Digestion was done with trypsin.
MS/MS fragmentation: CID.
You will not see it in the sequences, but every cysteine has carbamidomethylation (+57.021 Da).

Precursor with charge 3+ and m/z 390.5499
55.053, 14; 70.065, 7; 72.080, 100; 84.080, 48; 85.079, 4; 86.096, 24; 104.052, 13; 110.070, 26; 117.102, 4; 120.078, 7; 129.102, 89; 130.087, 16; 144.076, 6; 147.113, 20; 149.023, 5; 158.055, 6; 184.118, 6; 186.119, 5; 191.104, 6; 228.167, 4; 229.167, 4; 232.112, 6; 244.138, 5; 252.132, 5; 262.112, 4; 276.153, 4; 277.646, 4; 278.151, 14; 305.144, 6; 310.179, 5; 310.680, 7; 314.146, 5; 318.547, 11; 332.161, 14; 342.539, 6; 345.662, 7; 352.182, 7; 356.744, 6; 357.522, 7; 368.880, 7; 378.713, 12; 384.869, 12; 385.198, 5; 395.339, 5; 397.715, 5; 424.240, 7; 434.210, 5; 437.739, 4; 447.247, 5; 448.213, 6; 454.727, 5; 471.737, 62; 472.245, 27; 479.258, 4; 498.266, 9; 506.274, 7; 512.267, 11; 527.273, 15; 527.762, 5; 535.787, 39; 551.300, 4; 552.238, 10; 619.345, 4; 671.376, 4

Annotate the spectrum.
147.113 [y1 +K], 278.151 [y2 +M], 506.274 [y4 +DI], 619.345 [y5 +L], 310.179 [y5++], 378.713 [y6++ +H], 471.737 [y8++ +GE], 535.787 [y9++ +K], 228.167 [b2 +VK], 551.300 [b5 +GEH], 276.153 [b5++], 512.267 [b9++], 129.102 [y1-H2O], 130.087 [y1-NH3], 527.273 [y9-NH3++], 437.739 [b8-H2O++], 384.869 [precursor-NH3+++], 479.258 [int(HLDI)], 72.080 [immonium V], 84.080 [immonium K-NH3], 86.096 [immonium L/I], 104.052 [immonium M], 110.070 [immonium H]

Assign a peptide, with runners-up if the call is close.
1) VKGEHLDIMK (prob. 99%)

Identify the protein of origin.
Uncharacterized protein (HFX_6074, I3RAE1), residues 181 to 190 (other genes whose proteins hold it: 1).

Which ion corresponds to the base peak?
At m/z 72.080: immonium V, corresponding to the immonium ion of valine.

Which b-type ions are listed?
b2, b5 and b9.

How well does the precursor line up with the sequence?
The error is +0.4 ppm, given a calculated m/z of 390.5498.